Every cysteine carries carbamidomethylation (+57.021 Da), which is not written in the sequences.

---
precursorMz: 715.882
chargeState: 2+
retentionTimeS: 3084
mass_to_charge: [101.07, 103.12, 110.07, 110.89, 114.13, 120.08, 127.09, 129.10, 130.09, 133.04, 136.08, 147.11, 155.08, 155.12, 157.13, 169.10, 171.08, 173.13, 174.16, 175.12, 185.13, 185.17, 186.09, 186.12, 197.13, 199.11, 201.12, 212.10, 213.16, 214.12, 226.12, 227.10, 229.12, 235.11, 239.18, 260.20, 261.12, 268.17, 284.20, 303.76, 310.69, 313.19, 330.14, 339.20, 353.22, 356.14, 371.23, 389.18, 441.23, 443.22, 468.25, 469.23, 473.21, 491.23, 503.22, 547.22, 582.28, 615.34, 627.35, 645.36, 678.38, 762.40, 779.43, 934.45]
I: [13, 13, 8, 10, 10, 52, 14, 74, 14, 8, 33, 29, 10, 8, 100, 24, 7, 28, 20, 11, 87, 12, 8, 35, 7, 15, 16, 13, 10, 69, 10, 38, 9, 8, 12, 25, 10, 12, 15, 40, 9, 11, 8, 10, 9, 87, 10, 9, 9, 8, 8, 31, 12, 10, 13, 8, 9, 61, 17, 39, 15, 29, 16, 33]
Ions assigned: 147.11 y1, 260.20 y2, 615.34 y5, 762.40 y6, 934.45 y8, 185.13 b2, 284.20 b3, 129.10 y1-H2O, 130.09 y1-NH3, 371.23 y3-H2O, 157.13 a2, 313.19 VNV internal, 356.14 PEE internal, 469.23 PEEI internal, 120.08 imm F
Candidate: AIVNVGDFPEEIK - 0.99
Bond coverage: 7 of 12 | Protein match: Vesicle-fusing ATPase 1 (comt, P46461) | Location: 21-33 | Organism: Drosophila melanogaster | Residues whose order the peaks leave open: A1-I2, N4-V5, G6-D7, P9-E11

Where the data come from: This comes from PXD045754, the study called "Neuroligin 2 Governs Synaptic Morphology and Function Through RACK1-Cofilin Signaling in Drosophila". The sample derives from Drosophila melanogaster. Recorded for this sample: extract: affinity pull-down. Proteolytic enzyme: trypsin. Spectra were recorded on Q Exactive using HCD fragmentation.